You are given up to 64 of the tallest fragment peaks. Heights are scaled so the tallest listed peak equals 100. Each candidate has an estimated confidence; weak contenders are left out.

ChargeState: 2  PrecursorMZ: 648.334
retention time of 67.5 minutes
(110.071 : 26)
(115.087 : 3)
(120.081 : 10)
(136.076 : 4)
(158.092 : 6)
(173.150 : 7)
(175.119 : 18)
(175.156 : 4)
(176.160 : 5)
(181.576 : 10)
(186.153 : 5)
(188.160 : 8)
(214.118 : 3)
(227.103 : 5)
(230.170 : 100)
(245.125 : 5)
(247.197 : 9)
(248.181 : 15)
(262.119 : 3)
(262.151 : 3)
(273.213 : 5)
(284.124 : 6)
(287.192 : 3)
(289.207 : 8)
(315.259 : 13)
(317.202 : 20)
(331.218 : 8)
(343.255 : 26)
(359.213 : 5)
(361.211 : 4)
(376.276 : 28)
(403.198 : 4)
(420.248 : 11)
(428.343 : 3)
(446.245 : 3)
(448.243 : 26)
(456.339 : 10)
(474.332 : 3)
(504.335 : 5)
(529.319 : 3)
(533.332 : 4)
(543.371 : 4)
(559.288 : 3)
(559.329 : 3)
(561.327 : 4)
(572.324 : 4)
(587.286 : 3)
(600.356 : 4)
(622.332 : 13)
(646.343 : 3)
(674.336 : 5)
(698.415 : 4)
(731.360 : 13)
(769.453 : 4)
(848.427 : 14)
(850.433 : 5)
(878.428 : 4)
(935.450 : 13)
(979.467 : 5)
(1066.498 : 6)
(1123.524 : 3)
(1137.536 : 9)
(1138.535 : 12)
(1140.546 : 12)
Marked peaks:
175.119 y1
262.151 y2
622.332 y6
848.427 y8
979.467 y9
317.202 b1
448.243 b2
674.336 b4
731.360 b5
878.428 b6
935.450 b7
158.092 y1-NH3
245.125 y2-NH3
289.207 a1
420.248 a2
646.343 a4
850.433 a6
262.119 int. GFG
284.124 int. PEG
587.286 int. PEGFGV
120.081 immonium F
230.170 cleaved tag
Shortlist:
1) (+229.16)-SMPEGFGVSR	firm
Elemental formula: C53[13C]4H91N14[15N]O17S | Theoretical neutral mass: 1294.6543 Da | Bonds covered: 8 of 9 | Protein: Signal-induced proliferation-associated 1-like protein 1 (Sipa1l1, Q8C0T5) | Protein's organism: Mus musculus | Stretches of unproven order: P3-E4

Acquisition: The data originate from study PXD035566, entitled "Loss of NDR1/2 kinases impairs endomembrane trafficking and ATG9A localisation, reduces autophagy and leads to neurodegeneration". Sampled organism(s): Mus musculus. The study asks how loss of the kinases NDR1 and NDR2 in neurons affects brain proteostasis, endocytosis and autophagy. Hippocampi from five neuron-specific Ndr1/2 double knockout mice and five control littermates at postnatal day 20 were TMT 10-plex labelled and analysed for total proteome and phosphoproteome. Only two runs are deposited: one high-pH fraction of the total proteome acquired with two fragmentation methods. Conditions of this sample: strain: C57BL/6J background; material: hippocampus; time: postnatal day 20; extract: total proteome (phospho-enrichment flow-through), high-pH reversed-phase fraction; tmt mix: 5 control and 5 Ndr1/2 double knockout hippocampi; fraction: high-pH fraction 4. The digesting enzyme was trypsin. Fragmentation was carried out by HCD, with Orbitrap Eclipse as the instrument.